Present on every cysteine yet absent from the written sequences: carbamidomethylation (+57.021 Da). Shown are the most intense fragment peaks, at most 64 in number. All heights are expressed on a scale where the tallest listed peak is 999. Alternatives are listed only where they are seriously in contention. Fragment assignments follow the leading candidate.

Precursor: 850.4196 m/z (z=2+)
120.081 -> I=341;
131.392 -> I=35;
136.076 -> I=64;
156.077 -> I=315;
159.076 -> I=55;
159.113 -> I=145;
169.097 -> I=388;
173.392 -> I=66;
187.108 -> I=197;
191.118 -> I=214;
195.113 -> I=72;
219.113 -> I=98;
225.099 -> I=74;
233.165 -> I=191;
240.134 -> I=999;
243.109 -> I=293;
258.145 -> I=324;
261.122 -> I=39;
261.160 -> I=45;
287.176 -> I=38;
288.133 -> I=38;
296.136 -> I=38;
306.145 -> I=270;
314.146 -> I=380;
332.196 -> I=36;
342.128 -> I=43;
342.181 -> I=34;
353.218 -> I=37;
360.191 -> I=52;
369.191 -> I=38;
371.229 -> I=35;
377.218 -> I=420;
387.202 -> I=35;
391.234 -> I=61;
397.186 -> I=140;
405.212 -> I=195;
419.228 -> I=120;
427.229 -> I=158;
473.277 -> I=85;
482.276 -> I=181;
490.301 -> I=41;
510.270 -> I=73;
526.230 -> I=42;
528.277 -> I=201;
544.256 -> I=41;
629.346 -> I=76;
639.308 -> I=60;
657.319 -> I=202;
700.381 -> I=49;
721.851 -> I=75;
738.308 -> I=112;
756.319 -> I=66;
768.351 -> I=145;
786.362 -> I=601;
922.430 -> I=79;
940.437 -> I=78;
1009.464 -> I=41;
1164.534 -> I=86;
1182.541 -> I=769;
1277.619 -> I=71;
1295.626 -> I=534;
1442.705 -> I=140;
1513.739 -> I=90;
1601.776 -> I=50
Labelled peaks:
- y1 +H, 156.08
- y2 +S, 243.11
- y3 +A, 314.15
- y4 +I, 427.23
- y5 +T, 528.28
- y6 +E, 657.32
- y7 +E, 786.36
- y10 +D[Dehydrated]WI, 1182.54
- y11 +I, 1295.63
- y12 +F, 1442.71
- y12²⁺, 721.85
- y13 +A, 1513.74
- b2 +VS, 187.11
- b3 +A, 258.15
- b4 +F, 405.21
- y2-H2O, 225.10
- y3-H2O, 296.14
- y5-H2O, 510.27
- y6-H2O, 639.31
- y7-H2O, 768.35
- y10-H2O, 1164.53
- y11-H2O, 1277.62
- b2-H2O, 169.10
- b3-H2O, 240.13
- b4-H2O, 387.20
- a2, 159.11
- a4, 377.22
- int(SA), 159.08
- int(AF-CO), 191.12
- int(AF), 219.11
- int(FI-CO), 233.17
- int(FI), 261.16
- int(SAF-H2O), 288.13
- int(SAF), 306.15
- int(AFI), 332.20
- int(ID[Dehydrated]W), 397.19
- int(SAFI), 419.23
- int(D[Dehydrated]WIE), 526.23
- int(FID[Dehydrated]W), 544.26
- F immonium, 120.08
Call: VSAFID[Dehydrated]WIEETIASH
Chance of being right: 0.85
PTMs: dehydration on D6
Elemental formula: C79H114N18O24
Precursor error: -0.4 ppm
Backbone bonds with an ion: 11 of 14
Measured neutral mass: 1698.825 Da
Order not shown by the fragments: V1-S2, D6-I8

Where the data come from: Experimental condition: organism: human gut microbiota; material: fecal microbes (stool). Digestion: trypsin. The peptide ions were fragmented by HCD; the mass spectrometer was Orbitrap Fusion.